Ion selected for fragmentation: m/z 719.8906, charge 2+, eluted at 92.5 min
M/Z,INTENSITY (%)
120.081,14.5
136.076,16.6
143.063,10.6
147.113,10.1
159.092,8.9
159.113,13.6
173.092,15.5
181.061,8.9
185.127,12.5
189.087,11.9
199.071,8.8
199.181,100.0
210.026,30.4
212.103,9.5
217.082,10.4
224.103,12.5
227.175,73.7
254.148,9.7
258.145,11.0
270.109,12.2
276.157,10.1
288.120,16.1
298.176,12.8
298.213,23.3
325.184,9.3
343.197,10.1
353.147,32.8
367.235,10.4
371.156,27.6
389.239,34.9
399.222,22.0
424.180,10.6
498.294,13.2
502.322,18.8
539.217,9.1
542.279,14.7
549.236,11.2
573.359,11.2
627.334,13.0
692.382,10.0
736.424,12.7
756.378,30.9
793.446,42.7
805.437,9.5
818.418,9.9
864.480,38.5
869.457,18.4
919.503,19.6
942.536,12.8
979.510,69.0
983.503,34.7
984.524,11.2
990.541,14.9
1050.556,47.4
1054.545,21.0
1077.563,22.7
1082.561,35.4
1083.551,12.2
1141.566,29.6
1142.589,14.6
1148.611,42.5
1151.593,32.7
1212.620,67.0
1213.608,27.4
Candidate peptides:
1) LLASANLEEVTM(+15.99)K(+4.03) 99%
Formula: C61H103[2H]4N15O22S | Theoretical neutral mass: 1437.7687 Da | Error: -1.4 ppm | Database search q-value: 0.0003 | Protein's organism: Homo sapiens | Neutral mass: 1437.767 Da | Order taken from the database: M12-K13
Marked peaks:
  199.181 a2
  227.175 b2
  298.176 y2
  298.213 b3
  343.197 internal LASA
  367.235 b4-H2O
  399.222 y3
  498.294 y4
  627.334 y5
  692.382 y6-CH4SO
  756.378 y6
  869.457 y7
  919.503 y8-CH4SO
  983.503 y8
  990.541 y9-CH4SO
  1054.545 y9
  1141.566 y10
  1148.611 y11-CH4SO
  1212.620 y11

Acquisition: The sample was prepared from Homo sapiens. Conditions of this sample: strain: HEK293T; material: cells; extract: FLAG pull-down of PP7-tagged RNA. Cleavage enzyme: trypsin. Acquired on Orbitrap Fusion with HCD.